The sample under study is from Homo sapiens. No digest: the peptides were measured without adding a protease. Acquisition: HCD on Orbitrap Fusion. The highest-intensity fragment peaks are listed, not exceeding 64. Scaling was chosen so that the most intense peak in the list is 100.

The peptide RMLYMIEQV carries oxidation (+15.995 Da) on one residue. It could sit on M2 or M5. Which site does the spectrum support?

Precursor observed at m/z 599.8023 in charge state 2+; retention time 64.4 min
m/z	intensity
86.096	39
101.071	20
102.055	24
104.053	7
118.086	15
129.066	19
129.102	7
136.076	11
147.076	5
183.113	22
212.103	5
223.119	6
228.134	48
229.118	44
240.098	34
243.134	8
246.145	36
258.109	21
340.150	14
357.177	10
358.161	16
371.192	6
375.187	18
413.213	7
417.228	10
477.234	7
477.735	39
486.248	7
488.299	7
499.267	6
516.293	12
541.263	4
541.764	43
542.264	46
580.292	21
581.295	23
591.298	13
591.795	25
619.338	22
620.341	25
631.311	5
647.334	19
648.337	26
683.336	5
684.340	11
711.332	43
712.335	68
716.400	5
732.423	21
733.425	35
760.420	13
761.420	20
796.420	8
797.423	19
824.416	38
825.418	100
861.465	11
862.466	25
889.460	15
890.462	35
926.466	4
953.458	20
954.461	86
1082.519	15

Answer: M2 (RM[+15.9949]LYMIEQV). There is a fit between b3 at 417.228 and b4 at 580.292 and M2, and none between b3 at 417.228 and b4 at 580.292 and M5.

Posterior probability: 0.99
Fragment matches: {"imm(L/I)": 86.10, "imm(Q)": 101.07, "imm(E)": 102.06, "imm(M)": 104.05, "y1": 118.09, "imm(Y)": 136.08, "y2-H2O": 228.13, "y2-NH3": 229.12, "y2": 246.15, "y3-H2O": 357.18, "y3-NH3": 358.16, "int. IEQ": 371.19, "y3": 375.19, "b3": 417.23, "b7++": 477.23, "b4-CH4SO": 516.29, "b8++": 541.26, "b4": 580.29, "b5-CH4SO": 647.33, "a5": 683.34, "b5": 711.33, "b6-CH4SO": 760.42, "a6": 796.42, "b6": 824.42, "b7-CH4SO": 889.46, "b7": 953.46}